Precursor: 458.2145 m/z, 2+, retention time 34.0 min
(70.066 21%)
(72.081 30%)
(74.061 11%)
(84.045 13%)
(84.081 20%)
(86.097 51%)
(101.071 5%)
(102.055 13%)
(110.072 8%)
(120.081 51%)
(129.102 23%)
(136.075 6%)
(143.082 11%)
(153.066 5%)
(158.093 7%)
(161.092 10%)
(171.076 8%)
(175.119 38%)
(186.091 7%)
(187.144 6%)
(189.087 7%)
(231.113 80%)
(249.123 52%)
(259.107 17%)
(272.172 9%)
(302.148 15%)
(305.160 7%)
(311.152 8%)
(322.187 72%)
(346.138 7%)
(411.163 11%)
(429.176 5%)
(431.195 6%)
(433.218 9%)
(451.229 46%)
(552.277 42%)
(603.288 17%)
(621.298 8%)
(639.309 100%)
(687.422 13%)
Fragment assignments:
639.309	y5
322.187	y2
249.123	a2
120.081	Imm-F
451.229	y3
552.277	y4
175.119	y1
259.107	b2-H2O
102.055	a1
84.045	Imm-E-H2O
74.061	Imm-T
161.092	internal-ST-CO
433.218	y3-H2O
171.076	internal-ST-H2O
311.152	y5-H2O++
621.298	y5-H2O
189.087	internal-ST
158.093	y1-NH3
305.160	y2-NH3
346.138	b3-H2O
Best candidate: EFSTEFR
Conf.: 99%
Matched intensity: 60%
Cleavages seen: 5 of 6
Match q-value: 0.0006
Protein's organism: Amycolatopsis mediterranei
Observed mass: 914.414 Da
Stretches of unproven order: E1-F2

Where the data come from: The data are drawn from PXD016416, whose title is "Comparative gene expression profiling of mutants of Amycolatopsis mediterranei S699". Source organism: Amycolatopsis mediterranei S699. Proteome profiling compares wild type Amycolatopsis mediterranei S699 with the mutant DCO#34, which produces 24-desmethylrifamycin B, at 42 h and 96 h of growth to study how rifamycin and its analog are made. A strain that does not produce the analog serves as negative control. Conditions of this sample: material: cells. Protease used: trypsin. Mass spectrometer used: Q Exactive.